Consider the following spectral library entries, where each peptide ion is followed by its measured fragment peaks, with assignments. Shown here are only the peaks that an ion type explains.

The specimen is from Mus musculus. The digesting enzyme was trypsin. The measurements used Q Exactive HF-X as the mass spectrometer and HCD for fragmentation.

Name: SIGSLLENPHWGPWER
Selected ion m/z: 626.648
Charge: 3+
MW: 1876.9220
#m/e int label
159.0917 4 immonium W
173.1286 100 a2+
175.1191 8 y1+
201.1236 19 b2+
235.1198 5 internal PH
240.1343 13 b3-H2O+
243.1338 4 internal LE
258.1448 11 b3+
327.1660 3 b4-H2O+
357.1774 2 internal LEN
371.2303 3 internal IGSL
440.2517 2 b5-H2O+
484.2305 8 y7++
532.7571 7 y8++
587.2932 5 y4+
589.7780 2 y9++
644.3151 21 y5+
654.2986 4 y10++
710.8412 7 y11++
767.3842 3 y12++
830.3961 19 y6+
839.4097 14 y14++
967.4531 5 y7+
1064.5056 22 y8+
1178.5481 7 y9+
1307.5919 6 y10+
1420.6627 1 y11+
ID confidence: very strong